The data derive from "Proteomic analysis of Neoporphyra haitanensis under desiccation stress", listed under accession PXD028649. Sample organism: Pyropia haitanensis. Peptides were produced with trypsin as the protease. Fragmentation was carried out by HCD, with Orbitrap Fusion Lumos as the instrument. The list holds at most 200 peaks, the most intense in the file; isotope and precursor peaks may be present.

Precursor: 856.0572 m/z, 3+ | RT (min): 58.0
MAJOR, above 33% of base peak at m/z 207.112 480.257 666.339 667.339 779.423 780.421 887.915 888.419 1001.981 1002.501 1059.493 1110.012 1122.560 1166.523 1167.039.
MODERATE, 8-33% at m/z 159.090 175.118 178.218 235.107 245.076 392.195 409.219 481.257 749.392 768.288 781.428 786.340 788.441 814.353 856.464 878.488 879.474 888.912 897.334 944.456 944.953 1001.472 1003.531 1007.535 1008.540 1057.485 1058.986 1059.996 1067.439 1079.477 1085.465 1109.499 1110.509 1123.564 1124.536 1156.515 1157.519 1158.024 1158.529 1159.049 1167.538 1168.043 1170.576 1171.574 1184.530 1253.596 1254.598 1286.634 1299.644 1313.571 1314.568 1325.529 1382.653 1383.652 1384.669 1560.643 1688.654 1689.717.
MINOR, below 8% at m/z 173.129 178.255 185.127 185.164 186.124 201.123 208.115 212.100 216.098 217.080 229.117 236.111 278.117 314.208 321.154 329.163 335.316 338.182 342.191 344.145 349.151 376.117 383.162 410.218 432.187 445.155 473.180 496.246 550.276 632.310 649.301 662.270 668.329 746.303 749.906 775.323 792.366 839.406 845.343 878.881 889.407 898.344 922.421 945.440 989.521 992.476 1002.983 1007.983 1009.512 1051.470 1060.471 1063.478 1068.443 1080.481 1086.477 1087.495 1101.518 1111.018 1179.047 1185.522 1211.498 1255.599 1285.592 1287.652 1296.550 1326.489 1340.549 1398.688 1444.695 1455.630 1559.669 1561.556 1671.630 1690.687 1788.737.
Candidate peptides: no reliable match
Measured neutral mass: 2565.150 Da